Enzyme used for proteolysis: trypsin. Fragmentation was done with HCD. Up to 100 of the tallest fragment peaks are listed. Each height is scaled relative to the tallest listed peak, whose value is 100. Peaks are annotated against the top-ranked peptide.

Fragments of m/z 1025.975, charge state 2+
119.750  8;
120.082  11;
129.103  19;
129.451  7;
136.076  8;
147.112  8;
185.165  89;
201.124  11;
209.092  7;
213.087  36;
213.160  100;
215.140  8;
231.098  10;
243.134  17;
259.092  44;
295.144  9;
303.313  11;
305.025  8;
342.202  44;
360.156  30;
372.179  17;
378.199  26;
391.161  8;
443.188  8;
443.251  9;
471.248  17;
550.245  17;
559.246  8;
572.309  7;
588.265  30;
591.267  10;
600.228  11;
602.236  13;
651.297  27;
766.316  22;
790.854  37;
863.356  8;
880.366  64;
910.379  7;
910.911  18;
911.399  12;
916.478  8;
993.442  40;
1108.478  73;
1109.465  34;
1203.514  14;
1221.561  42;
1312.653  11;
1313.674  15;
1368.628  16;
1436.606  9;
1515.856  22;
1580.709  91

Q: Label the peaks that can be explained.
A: b2 at 213.160; y15 at 1580.709; a2 at 185.165; y11 at 1108.478; y9 at 880.366; b3 at 342.202; EE internal at 259.092; y12 at 1221.561; y10 at 993.442; y15^2 at 790.854; PD internal at 213.087; PDF internal at 360.156; PDFLD internal at 588.265; y7 at 651.297; y4 at 378.199; y8 at 766.316; y1-H2O at 129.103; y17-H2O^2 at 910.911; LE internal at 243.134; y6 at 550.245; LEE internal at 372.179; b4 at 471.248; y13 at 1368.628; y17-NH3^2 at 911.399; imm F at 120.082; EE-CO internal at 231.098; a4 at 443.251; LE-CO internal at 215.140; y1 at 147.112

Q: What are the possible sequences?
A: VLEEPDFLDINDTGDSGSK - very high